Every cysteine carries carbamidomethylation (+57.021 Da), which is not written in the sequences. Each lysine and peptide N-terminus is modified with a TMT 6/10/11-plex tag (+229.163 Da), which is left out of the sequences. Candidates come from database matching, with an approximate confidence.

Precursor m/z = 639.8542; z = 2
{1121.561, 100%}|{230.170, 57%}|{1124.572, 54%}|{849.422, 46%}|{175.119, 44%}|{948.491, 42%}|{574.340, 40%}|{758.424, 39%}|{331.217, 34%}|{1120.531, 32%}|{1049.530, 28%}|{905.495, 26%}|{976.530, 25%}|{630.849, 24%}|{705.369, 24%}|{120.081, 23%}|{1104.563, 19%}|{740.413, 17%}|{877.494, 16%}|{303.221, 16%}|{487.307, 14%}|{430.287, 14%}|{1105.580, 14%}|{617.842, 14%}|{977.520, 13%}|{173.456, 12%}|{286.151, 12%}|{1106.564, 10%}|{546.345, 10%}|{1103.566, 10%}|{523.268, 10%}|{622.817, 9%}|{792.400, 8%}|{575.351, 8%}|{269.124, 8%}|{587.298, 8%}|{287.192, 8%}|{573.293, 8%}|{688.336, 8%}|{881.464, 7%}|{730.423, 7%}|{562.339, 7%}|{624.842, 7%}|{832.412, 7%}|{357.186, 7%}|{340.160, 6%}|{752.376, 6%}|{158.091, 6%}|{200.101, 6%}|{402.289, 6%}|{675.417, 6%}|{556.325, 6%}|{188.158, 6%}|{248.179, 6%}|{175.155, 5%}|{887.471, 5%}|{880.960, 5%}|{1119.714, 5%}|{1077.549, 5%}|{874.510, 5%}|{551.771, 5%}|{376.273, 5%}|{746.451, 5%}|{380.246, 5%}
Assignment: TVGSPSFAQR - 99%
Chemical formula: C53[13C]4H92N15[15N]O17
Calculated mass: 1277.6931 Da
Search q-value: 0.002
Observed mass: 1277.694 Da
Cleavage: one end was not made by the enzyme
Matched peaks:
mz,ion
120.081,immonium F
158.091,y1-NH3
175.119,y1
200.101,int AQ
230.170,whole tag
286.151,y2-NH3
303.221,a1
331.217,b1
357.186,y3-NH3
402.289,a2
430.287,b2
487.307,b3
546.345,a4
556.325,b4-H2O
574.340,b4
630.849,p-H2O²⁺
688.336,y6-NH3
705.369,y6
740.413,b6-H2O
758.424,b6
792.400,y7
849.422,y8
877.494,a7
905.495,b7
948.491,y9
976.530,b8

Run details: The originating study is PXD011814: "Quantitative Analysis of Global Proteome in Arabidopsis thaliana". Derived from Arabidopsis thaliana. Conditions of this sample: material: seedling. The proteins were cleaved with trypsin. The spectra come from Q Exactive, and fragmentation was by HCD.